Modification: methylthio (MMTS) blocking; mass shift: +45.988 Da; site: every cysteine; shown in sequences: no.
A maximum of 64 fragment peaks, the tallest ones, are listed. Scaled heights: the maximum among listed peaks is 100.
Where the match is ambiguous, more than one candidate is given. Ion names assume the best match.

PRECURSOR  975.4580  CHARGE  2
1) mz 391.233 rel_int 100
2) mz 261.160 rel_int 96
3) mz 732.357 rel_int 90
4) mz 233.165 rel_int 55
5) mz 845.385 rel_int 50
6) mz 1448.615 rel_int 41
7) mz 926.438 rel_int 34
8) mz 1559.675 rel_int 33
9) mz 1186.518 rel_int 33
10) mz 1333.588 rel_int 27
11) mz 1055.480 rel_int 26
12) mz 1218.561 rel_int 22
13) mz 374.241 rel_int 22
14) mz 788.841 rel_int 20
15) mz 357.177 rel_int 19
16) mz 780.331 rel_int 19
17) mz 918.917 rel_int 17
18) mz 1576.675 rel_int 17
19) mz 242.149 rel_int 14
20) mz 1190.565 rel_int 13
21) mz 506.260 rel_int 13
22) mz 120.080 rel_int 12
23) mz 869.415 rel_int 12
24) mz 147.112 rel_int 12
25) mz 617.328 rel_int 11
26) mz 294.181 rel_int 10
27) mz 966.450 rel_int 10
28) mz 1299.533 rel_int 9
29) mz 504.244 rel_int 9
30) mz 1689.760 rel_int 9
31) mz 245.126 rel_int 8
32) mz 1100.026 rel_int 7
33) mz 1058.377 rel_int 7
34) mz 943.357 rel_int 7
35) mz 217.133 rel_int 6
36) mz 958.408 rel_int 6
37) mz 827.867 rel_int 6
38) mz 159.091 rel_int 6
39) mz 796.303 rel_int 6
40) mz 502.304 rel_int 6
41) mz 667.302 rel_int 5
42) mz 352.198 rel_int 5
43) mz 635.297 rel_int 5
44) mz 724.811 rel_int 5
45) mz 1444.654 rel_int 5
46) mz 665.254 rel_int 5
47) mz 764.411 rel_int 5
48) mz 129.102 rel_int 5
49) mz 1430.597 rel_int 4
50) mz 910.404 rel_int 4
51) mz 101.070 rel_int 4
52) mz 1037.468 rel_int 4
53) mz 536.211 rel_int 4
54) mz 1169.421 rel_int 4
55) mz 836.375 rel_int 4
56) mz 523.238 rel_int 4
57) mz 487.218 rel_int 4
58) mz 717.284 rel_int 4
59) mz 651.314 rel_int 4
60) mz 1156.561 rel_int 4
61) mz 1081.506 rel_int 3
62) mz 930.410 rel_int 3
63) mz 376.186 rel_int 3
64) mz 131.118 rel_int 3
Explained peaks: 147.112 -> y1 +K, 294.181 -> y2 +F, 391.233 -> y3 +P, 506.260 -> y4 +D, 635.297 -> y5 +E, 732.357 -> y6 +P, 869.415 -> y7 +H, 926.438 -> y8 +G, 1055.480 -> y9 +E, 1186.518 -> y10 +M, 1333.588 -> y11 +F, 667.302 -> y11^2, 1448.615 -> y12 +D, 724.811 -> y12^2, 1576.675 -> y13 +Q, 788.841 -> y13^2, 1689.760 -> y14 +L, 845.385 -> y14^2, 918.917 -> y15^2 +F, 261.160 -> b2 +LF, 374.241 -> b3 +L, 502.304 -> b4 +Q, 617.328 -> b5 +D, 1081.506 -> b9, 1218.561 -> b10 +H, 1444.654 -> b12 +PE, 1559.675 -> b13 +D, 129.102 -> y1-H2O, 1037.468 -> y9-H2O, 1430.597 -> y12-H2O, 836.375 -> y14-H2O^2, 910.404 -> y15-NH3^2, 233.165 -> a2, 1190.565 -> a10, 966.450 -> parent-H2O^2, 217.133 -> PF-CO internal, 242.149 -> LQ internal, 245.126 -> PF internal, 357.177 -> LQD internal, 504.244 -> FLQD internal, 101.070 -> immonium Q, 120.080 -> immonium F
Likeliest peptide: LFLQDFMEGHPEDPFK
Chance of being right: 99%
Also possible: none
Chemical formula: C91H128N20O26S
Theoretical neutral mass: 1948.9029 Da
Precursor mass error: -0.8 ppm
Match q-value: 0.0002
Observed mass: 1948.901 Da
Residues whose order the peaks leave open: none

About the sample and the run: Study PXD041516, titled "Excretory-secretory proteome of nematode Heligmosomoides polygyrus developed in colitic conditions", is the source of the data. The sample was prepared from Heligmosomoides polygyrus bakeri. Sample conditions: material: excretory-secretory products; time: L4 stage (6 days post infection). Protease: trypsin. Recorded on LTQ Orbitrap Elite.